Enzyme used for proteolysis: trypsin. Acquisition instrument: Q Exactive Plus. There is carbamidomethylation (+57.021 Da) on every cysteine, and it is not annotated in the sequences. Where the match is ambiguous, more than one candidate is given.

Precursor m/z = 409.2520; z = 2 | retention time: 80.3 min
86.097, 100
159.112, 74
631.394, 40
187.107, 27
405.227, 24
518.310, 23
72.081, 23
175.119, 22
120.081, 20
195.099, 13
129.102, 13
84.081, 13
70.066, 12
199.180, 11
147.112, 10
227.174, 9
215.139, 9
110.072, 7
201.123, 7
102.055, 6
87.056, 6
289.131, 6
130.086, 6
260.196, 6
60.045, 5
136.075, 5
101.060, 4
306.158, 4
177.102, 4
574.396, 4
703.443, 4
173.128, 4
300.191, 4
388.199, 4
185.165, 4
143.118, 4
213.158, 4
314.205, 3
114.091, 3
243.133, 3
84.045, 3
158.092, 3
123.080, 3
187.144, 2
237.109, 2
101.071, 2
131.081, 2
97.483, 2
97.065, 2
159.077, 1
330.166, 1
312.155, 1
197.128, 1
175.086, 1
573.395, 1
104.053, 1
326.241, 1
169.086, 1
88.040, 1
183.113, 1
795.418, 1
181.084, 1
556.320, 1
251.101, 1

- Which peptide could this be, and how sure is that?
  SVLIVMR - 0.99

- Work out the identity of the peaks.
  175.119 → y1+
306.158 → y2+
405.227 → y3+
518.310 → y4+
631.394 → y5+
187.107 → b2+
300.191 → b3+
158.092 → y1-NH3+
289.131 → y2-NH3+
388.199 → y3-NH3+
60.045 → a1+
159.112 → a2+
185.165 → int. VL-CO
199.180 → int. LI-CO
213.158 → int. VL
227.174 → int. LI
326.241 → int. VLI
72.081 → Imm-V
86.097 → Imm-L/I
104.053 → Imm-M

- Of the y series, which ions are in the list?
  y1, y2, y3, y4 and y5.